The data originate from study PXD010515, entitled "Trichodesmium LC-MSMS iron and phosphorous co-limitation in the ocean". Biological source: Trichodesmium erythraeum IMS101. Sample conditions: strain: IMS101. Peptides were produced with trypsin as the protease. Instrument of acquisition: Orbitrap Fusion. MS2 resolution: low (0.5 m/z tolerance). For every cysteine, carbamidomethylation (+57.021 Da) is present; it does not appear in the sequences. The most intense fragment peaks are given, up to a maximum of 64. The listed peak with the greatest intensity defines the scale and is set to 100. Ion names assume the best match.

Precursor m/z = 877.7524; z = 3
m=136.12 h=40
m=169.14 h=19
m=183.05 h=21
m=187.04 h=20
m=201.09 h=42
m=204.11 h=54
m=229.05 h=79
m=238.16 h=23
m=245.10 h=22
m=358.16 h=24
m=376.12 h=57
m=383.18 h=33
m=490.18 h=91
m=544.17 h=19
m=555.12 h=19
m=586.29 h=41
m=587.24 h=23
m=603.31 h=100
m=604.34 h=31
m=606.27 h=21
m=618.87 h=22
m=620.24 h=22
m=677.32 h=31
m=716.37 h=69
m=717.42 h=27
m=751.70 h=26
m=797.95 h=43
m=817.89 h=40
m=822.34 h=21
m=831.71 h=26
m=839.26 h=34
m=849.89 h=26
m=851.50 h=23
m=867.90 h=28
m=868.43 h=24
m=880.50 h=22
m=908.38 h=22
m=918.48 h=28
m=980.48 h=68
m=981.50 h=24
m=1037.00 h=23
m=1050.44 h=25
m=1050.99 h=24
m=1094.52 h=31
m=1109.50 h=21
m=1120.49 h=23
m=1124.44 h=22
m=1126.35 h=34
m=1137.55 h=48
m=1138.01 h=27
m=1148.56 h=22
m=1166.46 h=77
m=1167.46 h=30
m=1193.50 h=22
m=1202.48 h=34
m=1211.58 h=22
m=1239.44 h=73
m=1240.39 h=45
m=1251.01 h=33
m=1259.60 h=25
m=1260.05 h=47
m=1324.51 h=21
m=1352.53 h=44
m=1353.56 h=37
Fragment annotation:
y2 204.11
y4 376.12
y5 490.18
y6 603.31
y7 716.37
y9 980.48
y10 1109.50
y11 1166.46
y19++ 1050.44
y20++ 1094.52
y21++ 1137.55
y22++ 1202.48
y23++ 1260.05
b2 229.05
b3 358.16
b11 1239.44
b11++ 620.24
b12 1352.53
y2-NH3 187.04
a2 201.09
y16++ or b16-H2O++ 867.90
y22-NH3++ or y22-H2O++ 1193.50
imm(Y) 136.12
y6 isotope 604.34
y7 isotope 717.42
y9 isotope 981.50
y11 isotope 1167.46
b11 isotope 1240.39
b12 isotope 1353.56
Call: IDESSSYDRGELLGETYLLNGDGK
How sure: firm
Modifications: none
Formula: C112H175N29O44
Mass error: +0.2 ppm
Bond coverage: 15 of 23
Taxon: Trichodesmium erythraeum
Order not fixed by the main ion series: S6-E11, T16-Y17, G21-D22, G23-K24